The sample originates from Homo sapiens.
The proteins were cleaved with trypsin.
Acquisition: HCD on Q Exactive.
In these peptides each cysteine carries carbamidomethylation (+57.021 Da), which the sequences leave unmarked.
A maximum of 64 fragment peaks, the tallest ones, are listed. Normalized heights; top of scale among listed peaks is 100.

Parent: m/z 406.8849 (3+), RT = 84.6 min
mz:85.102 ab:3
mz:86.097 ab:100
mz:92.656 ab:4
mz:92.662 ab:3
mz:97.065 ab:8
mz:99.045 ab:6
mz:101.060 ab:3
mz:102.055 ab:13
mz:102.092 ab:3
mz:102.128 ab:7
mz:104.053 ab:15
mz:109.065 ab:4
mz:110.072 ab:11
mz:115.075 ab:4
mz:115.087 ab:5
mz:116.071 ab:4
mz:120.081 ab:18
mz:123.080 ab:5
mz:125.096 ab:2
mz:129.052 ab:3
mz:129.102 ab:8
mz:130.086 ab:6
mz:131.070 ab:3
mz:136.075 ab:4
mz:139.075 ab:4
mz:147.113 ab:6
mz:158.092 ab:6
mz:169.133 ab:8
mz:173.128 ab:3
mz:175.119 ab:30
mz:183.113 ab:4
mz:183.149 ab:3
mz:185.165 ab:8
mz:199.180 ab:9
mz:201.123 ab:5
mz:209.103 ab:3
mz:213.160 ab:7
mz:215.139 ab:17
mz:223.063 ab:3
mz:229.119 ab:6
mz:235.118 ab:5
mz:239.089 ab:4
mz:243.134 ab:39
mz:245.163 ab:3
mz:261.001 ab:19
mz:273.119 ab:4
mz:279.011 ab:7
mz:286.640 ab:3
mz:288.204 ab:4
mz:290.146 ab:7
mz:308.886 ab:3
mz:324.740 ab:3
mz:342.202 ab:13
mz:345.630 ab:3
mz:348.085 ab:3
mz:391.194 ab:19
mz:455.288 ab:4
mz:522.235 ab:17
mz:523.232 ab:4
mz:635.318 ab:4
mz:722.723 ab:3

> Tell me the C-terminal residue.
R = arginine.

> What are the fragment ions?
175.119: y1 +R, 290.146: y2 +D, 391.194: y3 +T, 522.235: y4 +M, 635.318: y5 +I, 243.134: b2 +IE, 342.202: b3 +V, 455.288: b4 +I, 158.092: y1-NH3, 273.119: y2-NH3, 215.139: a2, 185.165: internal VI-CO, 201.123: internal EV-CO, 213.160: internal VI, 229.119: internal EV, 86.097: imm. L/I, 102.055: imm. E, 104.053: imm. M

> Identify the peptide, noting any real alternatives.
IEVIEIMTDR
Confidence: 0.99